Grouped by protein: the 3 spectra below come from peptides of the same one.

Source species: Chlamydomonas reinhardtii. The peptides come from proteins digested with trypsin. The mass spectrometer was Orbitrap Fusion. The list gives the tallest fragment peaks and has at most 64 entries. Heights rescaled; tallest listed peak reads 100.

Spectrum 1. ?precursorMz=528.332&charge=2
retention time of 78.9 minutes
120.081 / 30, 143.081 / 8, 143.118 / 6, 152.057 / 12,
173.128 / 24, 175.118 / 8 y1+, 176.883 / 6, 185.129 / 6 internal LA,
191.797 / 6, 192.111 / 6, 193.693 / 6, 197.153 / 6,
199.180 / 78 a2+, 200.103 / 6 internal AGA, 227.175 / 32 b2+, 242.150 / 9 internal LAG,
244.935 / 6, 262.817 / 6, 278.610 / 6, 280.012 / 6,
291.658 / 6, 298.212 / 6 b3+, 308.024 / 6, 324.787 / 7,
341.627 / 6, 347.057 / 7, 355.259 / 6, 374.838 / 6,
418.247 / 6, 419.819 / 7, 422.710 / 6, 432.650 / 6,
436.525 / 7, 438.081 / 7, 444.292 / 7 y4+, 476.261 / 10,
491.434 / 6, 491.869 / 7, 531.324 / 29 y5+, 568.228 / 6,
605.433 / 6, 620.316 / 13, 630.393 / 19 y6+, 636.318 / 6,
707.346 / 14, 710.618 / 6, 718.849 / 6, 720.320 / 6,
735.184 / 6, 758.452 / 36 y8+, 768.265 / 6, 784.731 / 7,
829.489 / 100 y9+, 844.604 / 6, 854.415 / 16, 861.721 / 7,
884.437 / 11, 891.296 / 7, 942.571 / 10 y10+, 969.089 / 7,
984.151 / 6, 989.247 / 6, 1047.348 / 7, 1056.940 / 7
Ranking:
  ILAGAVSGVLR (99%)

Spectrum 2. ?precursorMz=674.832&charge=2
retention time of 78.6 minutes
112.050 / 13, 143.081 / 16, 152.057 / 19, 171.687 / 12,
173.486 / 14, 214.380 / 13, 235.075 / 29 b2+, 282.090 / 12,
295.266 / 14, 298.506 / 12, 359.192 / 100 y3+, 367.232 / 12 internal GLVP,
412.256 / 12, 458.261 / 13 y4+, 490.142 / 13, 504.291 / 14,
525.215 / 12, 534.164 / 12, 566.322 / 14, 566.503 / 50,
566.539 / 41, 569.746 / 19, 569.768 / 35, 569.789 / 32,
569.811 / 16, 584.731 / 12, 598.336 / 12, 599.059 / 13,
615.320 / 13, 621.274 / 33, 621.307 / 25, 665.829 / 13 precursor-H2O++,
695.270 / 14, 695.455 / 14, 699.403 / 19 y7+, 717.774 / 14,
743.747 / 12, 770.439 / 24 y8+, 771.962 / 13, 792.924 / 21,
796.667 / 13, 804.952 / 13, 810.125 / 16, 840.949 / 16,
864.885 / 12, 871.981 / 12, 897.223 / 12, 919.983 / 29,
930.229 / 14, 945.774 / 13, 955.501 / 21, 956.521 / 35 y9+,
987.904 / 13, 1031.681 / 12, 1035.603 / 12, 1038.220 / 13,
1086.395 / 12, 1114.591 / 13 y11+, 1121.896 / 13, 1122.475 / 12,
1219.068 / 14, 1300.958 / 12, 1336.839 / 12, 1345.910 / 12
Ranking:
  M[Oxidation]SSAWAAGLVPDK (99%)

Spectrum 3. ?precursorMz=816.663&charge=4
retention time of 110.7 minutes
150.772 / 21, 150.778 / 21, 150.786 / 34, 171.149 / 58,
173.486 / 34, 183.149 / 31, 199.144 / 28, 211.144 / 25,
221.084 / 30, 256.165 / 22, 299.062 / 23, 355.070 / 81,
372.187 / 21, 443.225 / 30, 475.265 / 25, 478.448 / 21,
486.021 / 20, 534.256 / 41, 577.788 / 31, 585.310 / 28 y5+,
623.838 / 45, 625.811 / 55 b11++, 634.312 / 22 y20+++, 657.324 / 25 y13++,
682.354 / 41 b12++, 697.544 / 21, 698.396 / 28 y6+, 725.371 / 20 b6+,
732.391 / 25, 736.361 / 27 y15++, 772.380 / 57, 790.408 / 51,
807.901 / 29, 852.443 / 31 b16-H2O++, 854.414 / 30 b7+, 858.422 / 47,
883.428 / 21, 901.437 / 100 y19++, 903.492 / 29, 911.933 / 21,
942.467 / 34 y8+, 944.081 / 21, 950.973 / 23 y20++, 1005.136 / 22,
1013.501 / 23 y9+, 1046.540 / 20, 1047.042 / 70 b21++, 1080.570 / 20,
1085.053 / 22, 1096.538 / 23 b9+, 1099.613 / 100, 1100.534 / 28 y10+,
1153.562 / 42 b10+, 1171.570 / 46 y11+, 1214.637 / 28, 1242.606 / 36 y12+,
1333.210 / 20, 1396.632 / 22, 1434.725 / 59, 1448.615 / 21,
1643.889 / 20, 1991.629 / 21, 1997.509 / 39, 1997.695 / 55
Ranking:
  LFQQHAELEGPLVSTAASAAAASAEDLSSHVR (99%)

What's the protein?
Protein kinase domain-containing protein (CHLRE_10g455000v5, A0A2K3DBF5).

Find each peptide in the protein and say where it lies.
LFQQHAELEGPLVSTAASAAAASAEDLSSHVR (130-161), MSSAWAAGLVPDK (255-267), ILAGAVSGVLR (437-447).

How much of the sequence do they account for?
56 out of 600 residues (9%).